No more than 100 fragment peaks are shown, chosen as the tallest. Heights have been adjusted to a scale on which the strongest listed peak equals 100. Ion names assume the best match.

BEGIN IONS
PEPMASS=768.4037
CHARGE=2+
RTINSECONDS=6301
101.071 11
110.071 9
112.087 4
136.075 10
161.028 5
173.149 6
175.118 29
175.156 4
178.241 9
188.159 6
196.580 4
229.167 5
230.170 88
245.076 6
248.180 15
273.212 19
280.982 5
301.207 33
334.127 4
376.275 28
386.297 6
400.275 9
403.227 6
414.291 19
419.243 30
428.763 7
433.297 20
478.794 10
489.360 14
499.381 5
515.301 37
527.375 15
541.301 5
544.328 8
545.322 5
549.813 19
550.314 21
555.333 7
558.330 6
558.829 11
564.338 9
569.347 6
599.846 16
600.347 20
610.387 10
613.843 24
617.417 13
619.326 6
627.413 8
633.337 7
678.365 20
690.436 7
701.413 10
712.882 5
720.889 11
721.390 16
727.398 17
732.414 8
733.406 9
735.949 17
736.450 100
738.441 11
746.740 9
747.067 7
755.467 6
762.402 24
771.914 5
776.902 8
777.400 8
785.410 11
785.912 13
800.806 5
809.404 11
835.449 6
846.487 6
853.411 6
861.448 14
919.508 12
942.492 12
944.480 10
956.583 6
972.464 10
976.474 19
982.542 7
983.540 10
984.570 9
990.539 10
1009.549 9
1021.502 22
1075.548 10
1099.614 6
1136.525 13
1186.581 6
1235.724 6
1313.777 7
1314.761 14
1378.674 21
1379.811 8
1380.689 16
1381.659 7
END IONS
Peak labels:
y1	376.275
y2	433.297
y3	564.338
y4	727.398
y6	1021.502
y7	1136.525
b1	301.207
b2	400.275
b3	515.301
b4	678.365
b5	809.404
b6	972.464
a1	273.212
immonium Y	136.075
intact tag	230.170
Possible identities:
1. [TMT6plex]-AVDYMYMGK[TMT6plex], very strong
Modified residues: a TMT 6/10/11-plex tag on the N-terminus and a TMT 6/10/11-plex tag on K9; Formula: C64[13C]8H112N12[15N]2O18S2; Calculated monoisotopic mass: 1534.7930 Da; Error: -0.1 ppm; Matched intensity: 27%; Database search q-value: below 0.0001; Source protein: Enoyl reductase (ER) domain-containing protein (ZADH2, A0ABI7X6B2); Position in protein: 352-360; Precursor neutral mass: 1534.793 Da; Residues whose order the peaks leave open: none

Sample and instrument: The specimen is from Felis catus. Experimental condition: material: kidney cortex. Cleavage enzyme: trypsin. Measurements were performed with Orbitrap Fusion Lumos as the instrument.